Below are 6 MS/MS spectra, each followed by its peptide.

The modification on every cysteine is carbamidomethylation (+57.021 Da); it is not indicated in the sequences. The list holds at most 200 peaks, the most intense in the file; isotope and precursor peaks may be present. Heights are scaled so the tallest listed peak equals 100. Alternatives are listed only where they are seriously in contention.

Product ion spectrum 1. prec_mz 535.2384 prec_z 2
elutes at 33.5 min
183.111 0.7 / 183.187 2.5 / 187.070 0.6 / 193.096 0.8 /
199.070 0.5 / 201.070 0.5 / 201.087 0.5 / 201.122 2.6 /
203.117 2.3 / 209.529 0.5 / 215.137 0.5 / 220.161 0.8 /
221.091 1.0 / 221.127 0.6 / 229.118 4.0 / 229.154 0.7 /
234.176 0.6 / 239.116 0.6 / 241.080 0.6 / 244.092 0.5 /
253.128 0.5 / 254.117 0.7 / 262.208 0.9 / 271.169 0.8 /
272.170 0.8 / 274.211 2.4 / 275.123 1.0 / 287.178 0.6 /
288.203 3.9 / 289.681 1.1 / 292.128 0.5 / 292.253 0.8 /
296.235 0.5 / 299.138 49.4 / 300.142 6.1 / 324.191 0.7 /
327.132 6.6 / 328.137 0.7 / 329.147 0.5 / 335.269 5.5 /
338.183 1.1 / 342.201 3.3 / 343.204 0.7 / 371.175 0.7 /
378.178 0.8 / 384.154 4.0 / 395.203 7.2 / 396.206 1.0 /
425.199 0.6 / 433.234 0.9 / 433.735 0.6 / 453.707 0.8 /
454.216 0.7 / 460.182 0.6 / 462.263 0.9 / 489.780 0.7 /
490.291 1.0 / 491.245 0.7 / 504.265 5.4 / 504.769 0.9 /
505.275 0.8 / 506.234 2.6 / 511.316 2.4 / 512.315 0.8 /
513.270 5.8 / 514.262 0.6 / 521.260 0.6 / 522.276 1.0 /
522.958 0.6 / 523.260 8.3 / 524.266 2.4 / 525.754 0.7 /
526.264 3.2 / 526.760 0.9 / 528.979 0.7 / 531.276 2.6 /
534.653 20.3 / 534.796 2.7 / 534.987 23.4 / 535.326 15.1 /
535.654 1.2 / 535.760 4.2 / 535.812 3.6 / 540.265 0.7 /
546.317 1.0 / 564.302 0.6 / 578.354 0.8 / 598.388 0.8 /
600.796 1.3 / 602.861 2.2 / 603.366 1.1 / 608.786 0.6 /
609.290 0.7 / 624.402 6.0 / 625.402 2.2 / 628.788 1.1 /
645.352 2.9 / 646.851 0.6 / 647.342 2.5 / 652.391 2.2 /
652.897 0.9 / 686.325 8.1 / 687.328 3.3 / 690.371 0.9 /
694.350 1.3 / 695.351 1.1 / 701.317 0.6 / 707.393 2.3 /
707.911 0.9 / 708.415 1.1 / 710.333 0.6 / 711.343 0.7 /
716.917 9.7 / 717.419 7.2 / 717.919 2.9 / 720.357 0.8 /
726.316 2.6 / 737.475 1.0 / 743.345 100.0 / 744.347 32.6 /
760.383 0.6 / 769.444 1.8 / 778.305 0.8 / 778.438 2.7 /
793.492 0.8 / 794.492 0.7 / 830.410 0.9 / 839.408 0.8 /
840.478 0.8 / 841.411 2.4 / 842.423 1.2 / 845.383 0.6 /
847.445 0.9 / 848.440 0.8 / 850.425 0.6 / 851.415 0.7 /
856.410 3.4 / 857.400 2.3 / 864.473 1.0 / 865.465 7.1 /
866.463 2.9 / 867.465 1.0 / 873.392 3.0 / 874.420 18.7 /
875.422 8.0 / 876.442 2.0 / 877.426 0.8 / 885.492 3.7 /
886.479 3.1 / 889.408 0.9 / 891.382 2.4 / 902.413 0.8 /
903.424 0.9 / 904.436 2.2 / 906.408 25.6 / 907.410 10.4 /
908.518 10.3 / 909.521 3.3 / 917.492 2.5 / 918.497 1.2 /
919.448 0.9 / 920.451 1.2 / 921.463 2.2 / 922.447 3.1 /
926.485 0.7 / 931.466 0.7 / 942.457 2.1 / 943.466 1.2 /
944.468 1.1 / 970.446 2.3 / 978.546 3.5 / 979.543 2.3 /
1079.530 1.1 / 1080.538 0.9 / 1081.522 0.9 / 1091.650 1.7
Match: YYGYQGYR
Confidence: 99%
Competing matches: none
Formula: C51H64N12O14
Taxon: Homo sapiens
Peak annotations: 193.096 internal-YG-CO | 221.091 internal-YG | 292.128 internal-YQ | 299.138 a2 | 300.142 a2 13C | 327.132 b2 | 328.137 b2 13C | 338.183 y2 | 378.178 y3-NH3 | 384.154 b3 | 395.203 y3 | 396.206 y3 13C | 453.707 y7++ | 506.234 y4-NH3 | 523.260 y4 | 524.266 y4 13C | 686.325 y5 | 687.328 y5 13C | 726.316 y6-NH3 | 743.345 y6 | 744.347 y6 13C | 906.408 y7 | 907.410 y7 13C

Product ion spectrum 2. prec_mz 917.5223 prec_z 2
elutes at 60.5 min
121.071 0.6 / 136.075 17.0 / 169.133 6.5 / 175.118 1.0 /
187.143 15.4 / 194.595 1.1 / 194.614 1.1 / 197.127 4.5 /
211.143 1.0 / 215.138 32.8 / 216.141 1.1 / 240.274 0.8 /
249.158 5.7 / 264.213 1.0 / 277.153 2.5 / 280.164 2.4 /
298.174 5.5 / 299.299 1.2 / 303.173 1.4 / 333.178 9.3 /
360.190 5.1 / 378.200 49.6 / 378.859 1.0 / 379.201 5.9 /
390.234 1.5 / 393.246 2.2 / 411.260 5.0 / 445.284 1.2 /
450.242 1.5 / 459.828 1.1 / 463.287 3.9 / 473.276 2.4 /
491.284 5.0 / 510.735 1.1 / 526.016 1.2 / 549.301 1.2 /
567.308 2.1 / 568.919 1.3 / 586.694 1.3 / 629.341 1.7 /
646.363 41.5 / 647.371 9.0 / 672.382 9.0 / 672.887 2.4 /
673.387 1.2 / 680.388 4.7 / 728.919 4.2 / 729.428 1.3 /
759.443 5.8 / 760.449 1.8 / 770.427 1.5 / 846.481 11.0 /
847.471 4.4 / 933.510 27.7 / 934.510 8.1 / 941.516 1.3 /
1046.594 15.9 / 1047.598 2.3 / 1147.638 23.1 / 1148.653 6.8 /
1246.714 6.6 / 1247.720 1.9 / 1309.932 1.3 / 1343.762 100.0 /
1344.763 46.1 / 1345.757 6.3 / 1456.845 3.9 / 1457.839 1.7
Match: TLYLPVTLSSIPVFQR
Confidence: 99%
Competing matches: none
Formula: C87H140N20O23
Taxon: Homo sapiens
Peak annotations: 136.075 imm Y | 175.118 y1 | 187.143 a2 | 197.127 b2-H2O | 211.143 internal-LP | 215.138 b2 | 216.141 b2 13C | 249.158 internal-LY-CO | 277.153 internal-LY | 280.164 internal-PVT-H2O | 298.174 internal-PVT | 303.173 y2 | 360.190 b3-H2O | 378.200 b3 | 379.201 b3 13C | 390.234 internal-LYL | 411.260 internal-LPVT | 450.242 y3 | 463.287 a4 | 473.276 b4-H2O | 491.284 b4 | 629.341 y5-NH3 | 646.363 y5 | 647.371 y5 13C | 672.382 y12++ | 672.887 y12++ 13C | 673.387 y12++ 13C2 | 728.919 y13++ | 759.443 y6 | 760.449 y6 13C | 846.481 y7 | 933.510 y8 | 934.510 y8 13C | 1046.594 y9 | 1047.598 y9 13C | 1147.638 y10 | 1246.714 y11 | 1247.720 y11 13C | 1343.762 y12 | 1344.763 y12 13C | 1345.757 y12 13C2 | 1456.845 y13 | 1457.839 y13 13C

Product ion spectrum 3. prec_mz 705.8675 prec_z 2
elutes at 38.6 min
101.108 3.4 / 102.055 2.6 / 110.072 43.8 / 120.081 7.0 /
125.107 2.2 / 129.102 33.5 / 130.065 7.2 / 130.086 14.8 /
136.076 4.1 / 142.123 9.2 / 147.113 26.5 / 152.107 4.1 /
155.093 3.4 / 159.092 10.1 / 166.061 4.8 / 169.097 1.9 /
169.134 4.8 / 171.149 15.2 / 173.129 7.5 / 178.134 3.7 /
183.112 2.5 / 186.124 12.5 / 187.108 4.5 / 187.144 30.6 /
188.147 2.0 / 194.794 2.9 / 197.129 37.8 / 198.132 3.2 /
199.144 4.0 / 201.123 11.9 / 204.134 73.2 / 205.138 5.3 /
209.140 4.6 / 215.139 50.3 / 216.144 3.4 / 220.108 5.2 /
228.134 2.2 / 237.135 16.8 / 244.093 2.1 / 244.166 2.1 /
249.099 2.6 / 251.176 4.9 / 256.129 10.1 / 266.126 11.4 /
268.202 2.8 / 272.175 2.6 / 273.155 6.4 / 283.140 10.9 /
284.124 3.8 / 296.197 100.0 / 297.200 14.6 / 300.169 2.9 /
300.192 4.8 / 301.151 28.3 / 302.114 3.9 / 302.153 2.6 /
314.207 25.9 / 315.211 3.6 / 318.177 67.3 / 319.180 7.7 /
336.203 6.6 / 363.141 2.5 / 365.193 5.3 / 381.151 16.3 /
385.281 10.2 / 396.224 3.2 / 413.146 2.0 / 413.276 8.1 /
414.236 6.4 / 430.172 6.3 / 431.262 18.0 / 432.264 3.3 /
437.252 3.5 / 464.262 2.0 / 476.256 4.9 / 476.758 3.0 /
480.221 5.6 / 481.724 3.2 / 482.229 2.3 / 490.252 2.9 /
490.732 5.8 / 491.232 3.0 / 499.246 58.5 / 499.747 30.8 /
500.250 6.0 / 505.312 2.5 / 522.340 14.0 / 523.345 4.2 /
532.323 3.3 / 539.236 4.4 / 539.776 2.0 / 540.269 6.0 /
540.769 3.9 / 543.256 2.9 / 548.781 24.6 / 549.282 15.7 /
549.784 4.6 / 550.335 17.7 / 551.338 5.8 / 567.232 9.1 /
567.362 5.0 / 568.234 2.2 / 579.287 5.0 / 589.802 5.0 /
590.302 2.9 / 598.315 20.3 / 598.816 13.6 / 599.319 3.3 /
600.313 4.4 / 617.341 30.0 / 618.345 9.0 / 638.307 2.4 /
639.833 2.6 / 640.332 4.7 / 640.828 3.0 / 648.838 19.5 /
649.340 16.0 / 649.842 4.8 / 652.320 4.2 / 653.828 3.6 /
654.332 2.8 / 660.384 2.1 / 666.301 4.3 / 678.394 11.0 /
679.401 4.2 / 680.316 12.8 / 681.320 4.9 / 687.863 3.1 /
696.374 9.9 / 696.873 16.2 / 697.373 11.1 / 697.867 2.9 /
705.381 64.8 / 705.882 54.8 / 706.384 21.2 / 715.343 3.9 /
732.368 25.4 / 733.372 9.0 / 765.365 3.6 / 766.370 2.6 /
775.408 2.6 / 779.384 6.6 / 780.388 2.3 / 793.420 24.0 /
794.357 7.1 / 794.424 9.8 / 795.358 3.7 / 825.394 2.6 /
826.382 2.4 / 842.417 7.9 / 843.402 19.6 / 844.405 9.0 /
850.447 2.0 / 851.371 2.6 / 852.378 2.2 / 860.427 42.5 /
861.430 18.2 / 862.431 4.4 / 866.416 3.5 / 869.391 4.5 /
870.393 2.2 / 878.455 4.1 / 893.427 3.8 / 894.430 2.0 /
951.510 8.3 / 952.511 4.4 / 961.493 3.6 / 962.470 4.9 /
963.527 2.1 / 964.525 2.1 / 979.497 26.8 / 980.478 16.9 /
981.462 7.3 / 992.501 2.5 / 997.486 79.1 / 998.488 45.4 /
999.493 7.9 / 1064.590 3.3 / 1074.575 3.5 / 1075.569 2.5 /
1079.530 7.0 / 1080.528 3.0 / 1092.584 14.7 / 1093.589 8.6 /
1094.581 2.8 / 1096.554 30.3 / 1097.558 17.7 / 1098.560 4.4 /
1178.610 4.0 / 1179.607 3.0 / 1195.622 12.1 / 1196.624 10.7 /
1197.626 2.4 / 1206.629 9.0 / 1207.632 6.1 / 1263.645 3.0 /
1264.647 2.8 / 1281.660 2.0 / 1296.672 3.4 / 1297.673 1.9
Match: LTVVHQDWLNGK isolated at M+1
Confidence: 90%
Competing matches: none
Formula: C64H100N18O18
Taxon: Homo sapiens
Peak annotations: 101.108 imm K | 110.072 imm H | 129.102 y1-H2O | 130.086 y1-NH3 | 147.113 y1 | 159.092 imm W | 171.149 internal-VV-CO | 173.129 internal-TV-CO | 183.112 internal-TV-H2O | 186.124 y2-H2O | 187.108 y2-NH3 | 187.144 a2 | 188.147 a2 13C | 197.129 b2-H2O | 198.132 b2-H2O 13C | 199.144 internal-VV | 201.123 internal-TV | 204.134 y2 | 205.138 y2 13C | 209.140 internal-VH-CO | 215.139 b2 | 216.144 b2 13C | 228.134 internal-LN | 237.135 internal-VH | 244.093 internal-QD | 266.126 internal-HQ | 296.197 b3-H2O | 297.200 b3-H2O 13C | 300.169 y3-H2O | 300.192 internal-TVV | 301.151 y3-NH3 | 302.114 internal-DW | 302.153 y3-NH3 13C | 314.207 b3 | 315.211 b3 13C | 318.177 y3 | 319.180 y3 13C | 336.203 internal-VVH | 365.193 internal-VHQ | 381.151 internal-HQD | 385.281 a4 | 413.276 b4 | 414.236 y4-NH3 | 430.172 internal-QDW | 431.262 y4 | 432.264 y4 13C | 437.252 internal-TVVH | 464.262 internal-VVHQ | 480.221 internal-VHQD | 490.252 b8++ | 490.732 y8-NH3++ | 491.232 y8-NH3++ 13C | 499.246 y8++ | 499.747 y8++ 13C | 500.250 y8++ 13C2 | 522.340 a5 | 523.345 a5 13C | 532.323 b5-H2O | 539.776 y9-H2O++ | 540.269 y9-NH3++ | 540.769 y9-NH3++ 13C | 543.256 internal-QDWL | 548.781 y9++ | 549.282 y9++ 13C | 549.784 y9++ 13C2 | 550.335 b5 | 551.338 b5 13C | 567.232 internal-HQDW | 568.234 internal-HQDW 13C | 589.802 y10-NH3++ | 590.302 y10-NH3++ 13C | 598.315 y10++ | 598.816 y10++ 13C | 599.319 y10++ 13C2 | 600.313 y5-NH3 | 617.341 y5 | 618.345 y5 13C | 639.833 y11-H2O++ | 640.332 y11-H2O++ 13C | 640.828 y11-H2O++ 13C2 | 648.838 y11++ | 649.340 y11++ 13C | 649.842 y11++ 13C2 | 660.384 b6-H2O | 678.394 b6 | 679.401 b6 13C | 696.374 precursor-H2O++ | 696.873 precursor-NH3++ | 697.373 precursor-NH3++ 13C | 705.381 precursor++ | 705.882 precursor++ 13C | 706.384 precursor++ 13C2 | 715.343 y6-NH3 | 732.368 y6 | 733.372 y6 13C | 775.408 b7-H2O | 793.420 b7 | 794.424 b7 13C | 842.417 y7-H2O | 843.402 y7-NH3 | 844.405 y7-NH3 13C | 860.427 y7 | 861.430 y7 13C | 862.431 y7 13C2 | 951.510 a8 | 952.511 a8 13C | 961.493 b8-H2O | 962.470 b8-NH3 | 979.497 b8 | 997.486 y8 | 998.488 y8 13C | 999.493 y8 13C2 | 1064.590 a9 | 1074.575 b9-H2O | 1075.569 b9-H2O 13C | 1079.530 y9-NH3 | 1080.528 y9-NH3 13C | 1092.584 b9 | 1093.589 b9 13C | 1096.554 y9 | 1097.558 y9 13C | 1098.560 y9 13C2 | 1195.622 y10 | 1196.624 y10 13C | 1197.626 y10 13C2 | 1206.629 b10 | 1207.632 b10 13C | 1263.645 b11 | 1264.647 b11 13C | 1296.672 y11 | 1297.673 y11 13C

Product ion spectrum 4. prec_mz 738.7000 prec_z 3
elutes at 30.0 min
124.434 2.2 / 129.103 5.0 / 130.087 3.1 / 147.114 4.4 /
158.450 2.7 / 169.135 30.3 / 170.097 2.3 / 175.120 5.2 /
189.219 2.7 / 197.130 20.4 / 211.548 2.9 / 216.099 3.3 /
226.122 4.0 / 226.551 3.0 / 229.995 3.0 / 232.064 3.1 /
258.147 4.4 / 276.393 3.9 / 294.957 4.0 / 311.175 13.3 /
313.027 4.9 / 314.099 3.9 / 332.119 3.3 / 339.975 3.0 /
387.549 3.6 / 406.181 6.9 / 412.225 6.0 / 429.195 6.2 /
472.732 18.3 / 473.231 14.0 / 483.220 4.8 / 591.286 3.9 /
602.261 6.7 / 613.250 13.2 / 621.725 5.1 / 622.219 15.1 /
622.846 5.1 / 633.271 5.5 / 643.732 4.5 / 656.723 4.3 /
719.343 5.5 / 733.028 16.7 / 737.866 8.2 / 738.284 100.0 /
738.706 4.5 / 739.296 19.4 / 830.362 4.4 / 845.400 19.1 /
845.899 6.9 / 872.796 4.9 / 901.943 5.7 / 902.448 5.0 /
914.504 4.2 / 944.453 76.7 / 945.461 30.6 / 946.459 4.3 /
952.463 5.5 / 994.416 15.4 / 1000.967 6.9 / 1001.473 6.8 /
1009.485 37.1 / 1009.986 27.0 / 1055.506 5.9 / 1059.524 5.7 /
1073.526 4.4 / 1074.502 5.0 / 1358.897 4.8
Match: PVNTIGEKDTSQPQQEWEK
Confidence: 90%
Competing matches: none
Formula: C95H148N26O35
Taxon: Homo sapiens
Peak annotations: 129.103 y1-H2O | 130.087 y1-NH3 | 147.114 y1 | 169.135 a2 | 197.130 b2 | 216.099 internal-NT | 226.122 internal-QP | 258.147 y2-H2O | 311.175 b3 | 412.225 b4 | 472.732 y7++ | 473.231 y7++ 13C | 591.286 y4 | 719.343 y5 | 733.028 precursor-NH3+++ | 738.706 precursor+++ | 845.400 y14++ | 845.899 y14++ 13C | 901.943 y15++ | 902.448 y15++ 13C | 944.453 y7 | 945.461 y7 13C | 946.459 y7 13C2 | 952.463 y16++ | 1000.967 y17-NH3++ | 1001.473 y17-NH3++ 13C | 1009.485 y17++ | 1009.986 y17++ 13C

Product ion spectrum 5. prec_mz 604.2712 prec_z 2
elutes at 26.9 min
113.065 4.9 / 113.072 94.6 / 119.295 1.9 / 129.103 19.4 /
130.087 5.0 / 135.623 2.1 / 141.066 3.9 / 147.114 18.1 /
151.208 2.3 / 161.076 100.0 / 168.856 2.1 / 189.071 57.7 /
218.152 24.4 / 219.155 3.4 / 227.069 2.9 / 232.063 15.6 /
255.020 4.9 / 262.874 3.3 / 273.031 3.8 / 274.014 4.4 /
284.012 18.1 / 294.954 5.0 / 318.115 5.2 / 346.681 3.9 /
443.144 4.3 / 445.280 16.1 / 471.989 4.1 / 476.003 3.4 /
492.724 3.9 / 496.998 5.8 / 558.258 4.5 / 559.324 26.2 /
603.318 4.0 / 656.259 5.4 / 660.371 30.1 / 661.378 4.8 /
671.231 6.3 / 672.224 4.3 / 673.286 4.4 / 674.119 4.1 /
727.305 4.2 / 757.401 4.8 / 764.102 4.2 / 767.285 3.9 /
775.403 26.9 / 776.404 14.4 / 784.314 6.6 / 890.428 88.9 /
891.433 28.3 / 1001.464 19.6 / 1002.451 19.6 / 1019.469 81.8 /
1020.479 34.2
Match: GMEN[+0.9840]DTNNLAK
Confidence: 99%
Competing matches: none
Formula: C47H78N14O21S
Taxon: Homo sapiens
Peak annotations: 129.103 y1-H2O | 130.087 y1-NH3 | 147.114 y1 | 161.076 a2 | 189.071 b2 | 218.152 y2 | 219.155 y2 13C | 318.115 b3 | 445.280 y4 | 559.324 y5 | 660.371 y6 | 661.378 y6 13C | 775.403 y7 | 776.404 y7 13C | 890.428 y8 | 891.433 y8 13C | 1001.464 y9-H2O | 1002.451 y9-NH3 | 1019.469 y9 | 1020.479 y9 13C

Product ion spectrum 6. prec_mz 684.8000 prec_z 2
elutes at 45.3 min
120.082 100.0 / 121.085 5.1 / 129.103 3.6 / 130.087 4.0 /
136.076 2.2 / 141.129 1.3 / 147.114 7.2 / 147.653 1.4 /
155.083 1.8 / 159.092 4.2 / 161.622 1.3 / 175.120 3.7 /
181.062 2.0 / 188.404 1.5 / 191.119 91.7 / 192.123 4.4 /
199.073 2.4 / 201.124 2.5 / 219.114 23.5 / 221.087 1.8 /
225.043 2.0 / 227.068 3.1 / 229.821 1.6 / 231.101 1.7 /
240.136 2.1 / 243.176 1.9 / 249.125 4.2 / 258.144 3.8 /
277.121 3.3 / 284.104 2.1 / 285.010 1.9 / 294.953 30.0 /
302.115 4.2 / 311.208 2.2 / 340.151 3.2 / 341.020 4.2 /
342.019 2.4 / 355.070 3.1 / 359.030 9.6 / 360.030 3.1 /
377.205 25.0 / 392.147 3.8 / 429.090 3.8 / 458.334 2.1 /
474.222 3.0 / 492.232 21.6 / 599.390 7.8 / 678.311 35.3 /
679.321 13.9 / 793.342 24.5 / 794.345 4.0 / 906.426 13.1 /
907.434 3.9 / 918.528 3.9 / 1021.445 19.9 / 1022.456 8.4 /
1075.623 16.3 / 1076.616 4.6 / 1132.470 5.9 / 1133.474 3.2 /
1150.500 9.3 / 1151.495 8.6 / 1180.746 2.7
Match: AFEDLDWDTEK
Confidence: 90%
Competing matches: none
Formula: C61H85N13O23
Taxon: Homo sapiens
Peak annotations: 120.082 imm F | 121.085 imm F 13C | 129.103 y1-H2O | 130.087 y1-NH3 | 147.114 y1 | 159.092 imm W | 191.119 a2 | 192.123 a2 13C | 219.114 b2 | 231.101 internal-TE | 249.125 internal-FE-CO | 258.144 y2-H2O | 277.121 internal-FE | 302.115 internal-DW | 377.205 y3 | 392.147 internal-FED | 474.222 y4-H2O | 492.232 y4 | 678.311 y5 | 793.342 y6 | 794.345 y6 13C | 906.426 y7 | 907.434 y7 13C | 1021.445 y8 | 1022.456 y8 13C | 1150.500 y9 | 1151.495 y9 13C

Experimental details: The sample under study is from Homo sapiens. Dissociation method: HCD.